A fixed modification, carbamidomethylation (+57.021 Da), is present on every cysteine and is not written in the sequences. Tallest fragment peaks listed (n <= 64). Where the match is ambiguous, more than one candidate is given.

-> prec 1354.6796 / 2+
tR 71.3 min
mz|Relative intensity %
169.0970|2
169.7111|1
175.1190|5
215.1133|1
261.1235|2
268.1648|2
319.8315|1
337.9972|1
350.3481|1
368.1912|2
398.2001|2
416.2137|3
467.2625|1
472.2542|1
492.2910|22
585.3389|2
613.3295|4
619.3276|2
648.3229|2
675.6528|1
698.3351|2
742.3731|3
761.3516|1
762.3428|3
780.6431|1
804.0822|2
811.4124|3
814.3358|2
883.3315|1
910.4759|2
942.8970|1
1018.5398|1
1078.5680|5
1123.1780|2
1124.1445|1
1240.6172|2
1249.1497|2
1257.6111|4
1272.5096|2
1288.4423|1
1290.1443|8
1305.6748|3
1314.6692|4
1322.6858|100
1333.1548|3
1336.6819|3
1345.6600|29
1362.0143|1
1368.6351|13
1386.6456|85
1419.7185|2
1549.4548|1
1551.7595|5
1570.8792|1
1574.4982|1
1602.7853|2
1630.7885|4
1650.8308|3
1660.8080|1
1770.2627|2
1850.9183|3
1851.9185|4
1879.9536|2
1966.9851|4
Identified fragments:
175.1190  y1 +R
492.2910  y4 +FLG
811.4124  y7 +FGD
910.4759  y8 +V
1078.5680  y10 +PA
1322.6858  y12 +PF
1551.7595  y15 +GGD
1650.8308  y16 +V
1879.9536  y18 +TQ
1966.9851  y19 +S
1240.6172  y23++
1290.1443  y24++ +V
613.3295  b5
742.3731  b6 +E
1386.6456  b13
1630.7885  b15 +PF
215.1133  y2-NH3
1305.6748  y12-NH3
1419.7185  y13-H2O
368.1912  b3-NH3
467.2625  b4-NH3
1368.6351  b13-H2O
585.3389  a5
1602.7853  a15
1345.6600  precursor-H2O++
169.0970  int. PA
268.1648  int. PAV
416.2137  int. STQV
472.2542  int. PAVFG
Proposed peptides:
* EVRVEESTQVGGDPFPAVFGDFLGR, probability 99%
Elemental formula: C121H182N32O39 | Monoisotopic mass: 2707.3242 Da | Precursor mass error: +7.5 ppm | Share of listed intensity explained: 82% | Bonds covered: 13 of 24 | Measured neutral mass: 2707.345 Da | Stretches of unproven order: R3-E5, T8-Q9, G11-D13, P14-F15, P16-A17, F19-D21, F22-G24

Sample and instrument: The sample was sourced from Homo sapiens. Recorded for this sample: clinical group: histologically normal; time: fetal; material: heart; extract: basic reversed-phase peptide fractionation; method: basic reversed-phase fractionation, LTQ Orbitrap Elite; fraction: 27. Proteins were proteolysed with trypsin. MS2 fragmentation method: HCD.